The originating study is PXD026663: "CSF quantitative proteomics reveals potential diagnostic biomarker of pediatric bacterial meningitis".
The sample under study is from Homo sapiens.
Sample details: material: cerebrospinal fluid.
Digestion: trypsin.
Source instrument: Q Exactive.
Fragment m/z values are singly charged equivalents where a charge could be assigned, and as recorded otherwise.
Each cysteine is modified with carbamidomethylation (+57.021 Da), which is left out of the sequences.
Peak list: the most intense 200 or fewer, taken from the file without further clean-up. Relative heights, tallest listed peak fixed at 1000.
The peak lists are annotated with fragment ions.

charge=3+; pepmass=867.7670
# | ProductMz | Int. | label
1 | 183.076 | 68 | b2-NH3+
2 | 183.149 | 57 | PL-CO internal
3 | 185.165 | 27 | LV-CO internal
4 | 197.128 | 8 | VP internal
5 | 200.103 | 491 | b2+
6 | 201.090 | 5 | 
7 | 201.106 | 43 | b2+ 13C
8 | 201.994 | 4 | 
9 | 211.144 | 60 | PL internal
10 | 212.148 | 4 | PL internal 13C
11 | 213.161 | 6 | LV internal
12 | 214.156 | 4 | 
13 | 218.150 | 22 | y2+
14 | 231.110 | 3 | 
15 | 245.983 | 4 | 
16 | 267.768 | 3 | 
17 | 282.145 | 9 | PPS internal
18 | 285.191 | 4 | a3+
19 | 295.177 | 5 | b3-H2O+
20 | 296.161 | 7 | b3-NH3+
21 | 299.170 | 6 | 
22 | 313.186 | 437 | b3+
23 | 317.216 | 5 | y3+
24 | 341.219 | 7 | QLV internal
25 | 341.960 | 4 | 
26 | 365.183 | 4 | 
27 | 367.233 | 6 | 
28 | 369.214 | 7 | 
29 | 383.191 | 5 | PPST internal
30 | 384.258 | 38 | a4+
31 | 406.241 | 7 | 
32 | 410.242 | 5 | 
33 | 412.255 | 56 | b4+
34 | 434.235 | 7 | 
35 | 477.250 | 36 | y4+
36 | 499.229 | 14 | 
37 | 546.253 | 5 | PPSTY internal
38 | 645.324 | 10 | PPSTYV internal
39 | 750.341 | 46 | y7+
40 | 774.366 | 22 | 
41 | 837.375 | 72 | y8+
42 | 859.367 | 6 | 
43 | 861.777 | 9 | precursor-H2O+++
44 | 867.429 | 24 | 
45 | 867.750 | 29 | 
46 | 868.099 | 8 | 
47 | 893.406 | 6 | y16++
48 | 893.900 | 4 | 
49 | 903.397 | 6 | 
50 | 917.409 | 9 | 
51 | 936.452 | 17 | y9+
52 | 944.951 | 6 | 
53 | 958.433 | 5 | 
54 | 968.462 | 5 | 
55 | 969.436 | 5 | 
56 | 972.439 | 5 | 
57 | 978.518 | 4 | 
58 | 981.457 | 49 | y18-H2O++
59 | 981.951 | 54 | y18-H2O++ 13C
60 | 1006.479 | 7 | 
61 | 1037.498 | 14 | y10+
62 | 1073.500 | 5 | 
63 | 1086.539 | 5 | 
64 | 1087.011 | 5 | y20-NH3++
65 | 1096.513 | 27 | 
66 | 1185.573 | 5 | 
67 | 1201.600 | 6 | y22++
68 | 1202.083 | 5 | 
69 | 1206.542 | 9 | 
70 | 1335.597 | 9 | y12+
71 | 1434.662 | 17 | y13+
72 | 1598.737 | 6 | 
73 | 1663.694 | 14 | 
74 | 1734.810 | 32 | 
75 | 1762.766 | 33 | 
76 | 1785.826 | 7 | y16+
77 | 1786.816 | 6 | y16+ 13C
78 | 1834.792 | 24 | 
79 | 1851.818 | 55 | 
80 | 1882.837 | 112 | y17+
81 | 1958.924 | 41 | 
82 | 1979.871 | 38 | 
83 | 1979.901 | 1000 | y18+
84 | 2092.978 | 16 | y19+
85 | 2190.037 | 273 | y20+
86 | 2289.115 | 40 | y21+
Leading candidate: AQLVPLPPSTYVEFTVSGTDCVAK with a sodium ion in place of a proton (+21.982 Da) (unlocalised) 0.90